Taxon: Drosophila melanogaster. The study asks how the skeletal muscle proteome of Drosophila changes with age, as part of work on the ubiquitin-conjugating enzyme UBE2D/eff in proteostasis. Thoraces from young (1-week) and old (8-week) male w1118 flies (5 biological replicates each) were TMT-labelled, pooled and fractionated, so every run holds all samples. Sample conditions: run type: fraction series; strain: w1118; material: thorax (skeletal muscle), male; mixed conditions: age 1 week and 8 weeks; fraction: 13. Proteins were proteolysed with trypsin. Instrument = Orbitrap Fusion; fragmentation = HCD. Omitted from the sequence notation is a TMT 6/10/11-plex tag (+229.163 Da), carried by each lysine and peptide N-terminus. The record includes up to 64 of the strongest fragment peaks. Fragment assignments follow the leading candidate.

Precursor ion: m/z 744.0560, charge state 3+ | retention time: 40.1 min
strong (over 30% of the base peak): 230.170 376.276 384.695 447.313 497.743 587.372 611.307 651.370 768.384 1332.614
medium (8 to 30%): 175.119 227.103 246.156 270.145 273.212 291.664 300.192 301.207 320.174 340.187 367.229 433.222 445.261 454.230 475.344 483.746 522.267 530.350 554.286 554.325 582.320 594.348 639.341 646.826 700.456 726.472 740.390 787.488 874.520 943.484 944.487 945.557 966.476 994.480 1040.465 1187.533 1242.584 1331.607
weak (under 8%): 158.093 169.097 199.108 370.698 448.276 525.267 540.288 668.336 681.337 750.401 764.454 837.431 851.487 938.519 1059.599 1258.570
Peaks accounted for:
ion	m/z
internal-EP-28	199.11
internal-EP	227.10
cleaved tag	230.17
b3^2+	291.66
b4^2+	320.17
internal-PEL	340.19
y1	376.28
b5^2+	384.70
b6^2+	433.22
b2	445.26
y2	447.31
internal-PELN	454.23
b7^2+	497.74
internal-PELNA	525.27
y3-64	530.35
b8^2+	554.29
a3	554.33
b3	582.32
y4-64	587.37
y3	594.35
b9^2+	611.31
b4	639.34
b10^2+	646.83
y4	651.37
b11-18^2+	681.34
y5-64	700.46
a5	740.39
y5	764.45
b5	768.38
y6-64	787.49
y6	851.49
y7-64	874.52
y7	938.52
y8-64	945.56
b7	994.48
y9-64	1059.60
Candidates: {"TNHGEPELNASSIGM(ox)AK": 0.99}
Formula: C88[13C]8H158N24[15N]2O32S; Monoisotopic mass: 2229.1465 Da; Matched intensity: 72%; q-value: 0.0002